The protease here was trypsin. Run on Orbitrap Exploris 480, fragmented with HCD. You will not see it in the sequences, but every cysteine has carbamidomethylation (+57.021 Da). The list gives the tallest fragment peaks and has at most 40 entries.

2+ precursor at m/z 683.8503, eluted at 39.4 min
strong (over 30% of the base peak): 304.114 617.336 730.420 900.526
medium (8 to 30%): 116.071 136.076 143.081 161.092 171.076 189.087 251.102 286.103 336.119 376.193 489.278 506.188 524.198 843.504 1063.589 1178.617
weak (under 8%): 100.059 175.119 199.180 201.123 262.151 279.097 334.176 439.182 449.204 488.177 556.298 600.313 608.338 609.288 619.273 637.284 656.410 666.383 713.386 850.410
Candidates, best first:
1. STDYGILQINSR: 99%
Theoretical neutral mass: 1365.6888 Da | Explained intensity: 89% | Bond coverage: 10 of 11 | Protein: Lysozyme C (LYZ, P00698) | Protein positions: 68-79 | Species: Gallus gallus | Measured neutral mass: 1365.686 Da | Peptide ends: one end was not made by the enzyme
Peak labels: [(136.08, "imm. Y"), (161.09, "a(2)"), (171.08, "b(2)-H2O"), (175.12, "y(1)"), (189.09, "b(2)"), (251.10, "DY-CO internal"), (262.15, "y(2)"), (279.10, "DY internal"), (286.10, "b(3)-H2O"), (304.11, "b(3)"), (334.18, "YGI internal"), (336.12, "DYG internal"), (376.19, "y(3)"), (449.20, "DYGI internal"), (489.28, "y(4)"), (506.19, "b(5)-H2O"), (524.20, "b(5)"), (600.31, "y(5)-NH3"), (609.29, "a(6)"), (617.34, "y(5)"), (619.27, "b(6)-H2O"), (637.28, "b(6)"), (730.42, "y(6)"), (843.50, "y(7)"), (900.53, "y(8)"), (1063.59, "y(9)"), (1178.62, "y(10)")]